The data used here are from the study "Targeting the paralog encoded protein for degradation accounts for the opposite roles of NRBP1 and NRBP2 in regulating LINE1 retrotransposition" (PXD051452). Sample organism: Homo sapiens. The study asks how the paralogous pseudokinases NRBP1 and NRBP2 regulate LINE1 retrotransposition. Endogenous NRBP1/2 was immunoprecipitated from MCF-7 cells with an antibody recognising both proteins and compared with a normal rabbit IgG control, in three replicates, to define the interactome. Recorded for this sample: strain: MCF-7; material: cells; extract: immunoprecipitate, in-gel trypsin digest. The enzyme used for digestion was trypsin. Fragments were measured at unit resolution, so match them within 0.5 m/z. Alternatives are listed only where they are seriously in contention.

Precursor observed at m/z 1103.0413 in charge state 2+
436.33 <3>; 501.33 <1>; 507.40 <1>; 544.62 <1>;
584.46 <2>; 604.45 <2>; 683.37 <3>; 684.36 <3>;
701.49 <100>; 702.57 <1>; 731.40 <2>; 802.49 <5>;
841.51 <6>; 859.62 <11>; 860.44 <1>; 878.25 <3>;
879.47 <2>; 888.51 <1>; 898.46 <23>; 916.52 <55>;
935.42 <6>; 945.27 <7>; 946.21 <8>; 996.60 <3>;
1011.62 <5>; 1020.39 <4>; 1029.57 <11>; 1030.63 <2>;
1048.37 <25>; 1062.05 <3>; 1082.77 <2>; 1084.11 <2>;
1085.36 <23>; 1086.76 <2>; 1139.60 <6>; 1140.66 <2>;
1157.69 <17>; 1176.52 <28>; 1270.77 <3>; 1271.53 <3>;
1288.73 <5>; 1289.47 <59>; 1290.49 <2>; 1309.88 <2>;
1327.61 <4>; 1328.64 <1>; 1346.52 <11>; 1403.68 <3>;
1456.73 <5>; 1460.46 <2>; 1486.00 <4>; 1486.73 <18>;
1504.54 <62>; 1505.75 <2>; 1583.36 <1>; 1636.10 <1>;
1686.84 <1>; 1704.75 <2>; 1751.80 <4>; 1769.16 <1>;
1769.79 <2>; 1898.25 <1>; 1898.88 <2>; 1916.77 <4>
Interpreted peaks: y3+ (436.33), y6-H2O+ (683.37), y6-NH3+ (684.36), y6+ (701.49), y6+ M+1 (702.57), b7-H2O+ (731.40), y7+ (802.49), y8-H2O+ (841.51), y8+ (859.62), b8+ (878.25), y9-H2O+ (898.46), y9+ (916.52), b9+ (935.42), y10-H2O+ (1011.62), a10+ (1020.39), y10+ (1029.57), b10+ (1048.37), y12-H2O+ (1139.60), y12+ (1157.69), b12+ (1176.52), y13+ (1270.77), b13-H2O+ (1271.53), b13+ (1289.47), b13+ M+1 (1290.49), y14+ (1327.61), b14+ (1346.52), b15+ (1403.68), y15+ (1456.73), b16-H2O+ (1486.73), b16+ (1504.54), b19-H2O+ (1751.80), b19+ (1769.79), b20+ (1916.77)
Proposed peptide: (+26)-FGQAATM(ox)EGIGAIGGTPPAFNR - 0.90
Mass error: -0.2 ppm | Share of listed intensity explained: 84% | Cleavages seen: 11 of 21 | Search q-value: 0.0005 | Protein match: Non-POU domain-containing octamer-binding protein (NONO, Q15233) | Position in protein: 435-456 | Protein's organism: Homo sapiens